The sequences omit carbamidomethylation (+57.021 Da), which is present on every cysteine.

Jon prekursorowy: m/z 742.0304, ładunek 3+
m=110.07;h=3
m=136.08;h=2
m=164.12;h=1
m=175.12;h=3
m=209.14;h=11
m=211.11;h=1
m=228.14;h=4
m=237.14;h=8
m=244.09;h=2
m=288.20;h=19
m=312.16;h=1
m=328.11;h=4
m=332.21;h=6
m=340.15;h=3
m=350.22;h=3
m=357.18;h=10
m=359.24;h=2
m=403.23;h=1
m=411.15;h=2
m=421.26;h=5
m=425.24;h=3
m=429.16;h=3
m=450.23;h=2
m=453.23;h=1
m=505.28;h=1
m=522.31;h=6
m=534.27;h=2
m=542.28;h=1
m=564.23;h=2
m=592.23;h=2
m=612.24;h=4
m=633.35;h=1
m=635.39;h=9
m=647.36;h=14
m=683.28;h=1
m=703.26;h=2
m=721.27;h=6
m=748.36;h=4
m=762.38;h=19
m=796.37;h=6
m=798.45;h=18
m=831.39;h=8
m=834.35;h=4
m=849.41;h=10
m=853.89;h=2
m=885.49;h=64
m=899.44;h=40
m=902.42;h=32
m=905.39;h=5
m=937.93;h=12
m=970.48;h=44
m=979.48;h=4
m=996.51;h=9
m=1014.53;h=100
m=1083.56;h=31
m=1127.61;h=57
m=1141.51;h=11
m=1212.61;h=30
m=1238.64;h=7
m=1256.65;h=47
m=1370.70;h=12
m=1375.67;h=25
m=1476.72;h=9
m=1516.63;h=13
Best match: HVIAPDDTYELAHDLMDLR, probability 99%
Mods: none
Molecular formula: C97H150N26O32S
Monoisotopic mass: 2223.0630 Da
Bond coverage: 16 of 18
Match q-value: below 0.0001
Observed mass: 2223.069 Da
Order not shown by the fragments: H1-V2
Identified fragments: 175.12 is y1+ +R, 288.20 is y2+ +L, 403.23 is y3+ +D, 534.27 is y4+ +M, 647.36 is y5+ +L, 762.38 is y6+ +D, 899.44 is y7+ +H, 450.23 is y7++, 970.48 is y8+ +A, 1083.56 is y9+ +L, 542.28 is y9++, 1212.61 is y10+ +E, 1375.67 is y11+ +Y, 1476.72 is y12+ +T, 853.89 is y14++ +DD, 902.42 is y15++ +P, 937.93 is y16++ +A, 237.14 is b2+ +HV, 350.22 is b3+ +I, 421.26 is b4+ +A, 748.36 is b7+ +PDD, 849.41 is b8+ +T, 1141.51 is b10+ +YE, 332.21 is b3-H2O+, 209.14 is a2+, 328.11 is PDD internal, 429.16 is PDDT internal, 592.23 is PDDTY internal, 721.27 is PDDTYE internal, 110.07 is immonium H, 136.08 is immonium Y
Likely also present: LNELESYLYALR (2+, m/z 742.40): 228.14 is b2+, 357.18 is b3+, 359.24 is y3+, 522.31 is y4+, 635.39 is y5+, 798.45 is y6+, 885.49 is y7+, 1014.53 is y8+, 1127.61 is y9+, 1256.65 is y10+, 1370.70 is y11+

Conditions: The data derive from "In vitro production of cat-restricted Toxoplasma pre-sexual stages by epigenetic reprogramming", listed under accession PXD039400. Species in the dataset: Homo sapiens and Toxoplasma gondii RH. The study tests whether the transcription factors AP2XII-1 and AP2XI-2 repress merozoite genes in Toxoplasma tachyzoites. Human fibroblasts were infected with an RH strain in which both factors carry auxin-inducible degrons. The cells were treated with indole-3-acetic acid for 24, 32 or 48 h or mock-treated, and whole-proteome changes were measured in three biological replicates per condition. Recorded for this sample: strain: RH AP2XII-1 mAID / AP2XI-2 mAID; material: infected human foreskin fibroblast cells; genotype: AP2XII-1 and AP2XI-2 conditional double knockdown (auxin-inducible degron); treatment: indole-3-acetic acid (AP2 depletion); time: 48 h; medium: DMEM with 10% fetal bovine serum. The proteins underwent trypsin digestion. Spectra were acquired on Q Exactive HF.